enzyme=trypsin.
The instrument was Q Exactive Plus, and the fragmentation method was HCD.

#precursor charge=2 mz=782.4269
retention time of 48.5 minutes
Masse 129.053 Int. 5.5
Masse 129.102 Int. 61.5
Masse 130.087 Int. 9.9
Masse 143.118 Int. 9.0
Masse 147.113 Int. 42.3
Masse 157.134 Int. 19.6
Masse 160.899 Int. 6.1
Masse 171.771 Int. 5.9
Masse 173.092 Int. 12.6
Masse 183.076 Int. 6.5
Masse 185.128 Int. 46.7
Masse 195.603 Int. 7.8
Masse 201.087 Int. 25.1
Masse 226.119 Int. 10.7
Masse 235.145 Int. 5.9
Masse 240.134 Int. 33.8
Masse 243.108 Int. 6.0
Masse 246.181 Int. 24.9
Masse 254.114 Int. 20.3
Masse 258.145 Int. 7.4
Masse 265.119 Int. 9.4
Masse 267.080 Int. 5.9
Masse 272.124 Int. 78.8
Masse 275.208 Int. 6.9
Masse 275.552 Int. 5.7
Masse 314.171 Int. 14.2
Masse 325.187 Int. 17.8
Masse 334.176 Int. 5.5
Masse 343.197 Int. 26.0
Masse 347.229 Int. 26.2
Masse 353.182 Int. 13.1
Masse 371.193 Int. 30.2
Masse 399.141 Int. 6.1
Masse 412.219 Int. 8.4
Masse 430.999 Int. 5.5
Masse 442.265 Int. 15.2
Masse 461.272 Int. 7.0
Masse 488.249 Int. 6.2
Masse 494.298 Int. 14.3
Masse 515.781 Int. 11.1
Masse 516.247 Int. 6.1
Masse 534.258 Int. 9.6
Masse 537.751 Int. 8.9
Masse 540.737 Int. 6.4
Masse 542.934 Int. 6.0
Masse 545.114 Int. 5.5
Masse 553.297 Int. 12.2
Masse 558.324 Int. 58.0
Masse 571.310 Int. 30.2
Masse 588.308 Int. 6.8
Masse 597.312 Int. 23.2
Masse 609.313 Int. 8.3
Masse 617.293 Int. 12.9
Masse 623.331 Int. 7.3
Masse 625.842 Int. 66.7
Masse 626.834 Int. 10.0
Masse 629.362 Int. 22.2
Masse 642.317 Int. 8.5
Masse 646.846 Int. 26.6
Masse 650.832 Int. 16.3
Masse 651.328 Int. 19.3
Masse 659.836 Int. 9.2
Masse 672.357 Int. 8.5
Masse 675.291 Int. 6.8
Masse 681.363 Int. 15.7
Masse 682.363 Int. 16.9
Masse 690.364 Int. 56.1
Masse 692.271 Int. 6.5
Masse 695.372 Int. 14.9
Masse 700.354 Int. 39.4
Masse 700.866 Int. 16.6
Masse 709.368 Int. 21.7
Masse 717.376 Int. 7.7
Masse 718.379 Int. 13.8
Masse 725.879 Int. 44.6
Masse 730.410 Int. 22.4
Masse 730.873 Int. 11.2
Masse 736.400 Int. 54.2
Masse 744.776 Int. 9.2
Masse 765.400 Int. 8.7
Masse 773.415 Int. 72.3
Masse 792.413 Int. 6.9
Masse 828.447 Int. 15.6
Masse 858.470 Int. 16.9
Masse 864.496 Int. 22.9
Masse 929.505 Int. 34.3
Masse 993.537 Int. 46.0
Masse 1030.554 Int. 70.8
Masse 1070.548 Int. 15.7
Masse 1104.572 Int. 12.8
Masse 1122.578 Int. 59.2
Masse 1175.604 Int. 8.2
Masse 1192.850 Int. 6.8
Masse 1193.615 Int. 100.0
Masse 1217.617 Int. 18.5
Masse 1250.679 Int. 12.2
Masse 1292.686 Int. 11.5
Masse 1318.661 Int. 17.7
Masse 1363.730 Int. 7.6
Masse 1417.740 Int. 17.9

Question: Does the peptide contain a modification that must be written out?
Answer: No.

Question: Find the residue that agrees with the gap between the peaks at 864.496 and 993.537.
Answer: The gap amounts to 129.041; the matching residue is glutamate (E) at residue mass 129.043.

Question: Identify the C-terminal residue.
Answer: Lysine, i.e. K.

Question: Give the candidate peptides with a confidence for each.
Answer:
1) IAEKEEKGNAFTVK (confidence 0.90)

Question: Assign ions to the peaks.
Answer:
  147.113 y1
  246.181 y2
  347.229 y3
  494.298 y4
  736.400 y7
  864.496 y8
  993.537 y9
  1122.578 y10
  1250.679 y11
  625.842 y11(2+)
  690.364 y12(2+)
  725.879 y13(2+)
  185.128 b2
  314.171 b3
  442.265 b4
  571.310 b5
  700.354 b6
  828.447 b7
  1070.548 b10
  1217.617 b11
  609.313 b11(2+)
  1318.661 b12
  659.836 b12(2+)
  1417.740 b13
  709.368 b13(2+)
  129.102 y1-H2O
  130.087 y1-NH3
  1104.572 y10-H2O
  681.363 y12-H2O(2+)
  553.297 b5-H2O
  650.832 b12-H2O(2+)
  651.328 b12-NH3(2+)
  157.134 a2
  672.357 a6
  773.415 prec-H2O(2+)
  240.134 internal-EK-H2O
  243.108 internal-GNA
  258.145 internal-EK
Probable co-eluting peptide: EAAVYTAQTAPGEKK/2 at m/z 782.41, with b2 201.087, b3 272.124, y2 275.208, b4 371.193, y4 461.272, b5 534.258, y5 558.324, y6 629.362, y7 730.410, y8 858.470, y9 929.505, y10 1030.554, y11 1193.615, y12 1292.686, y13 1363.730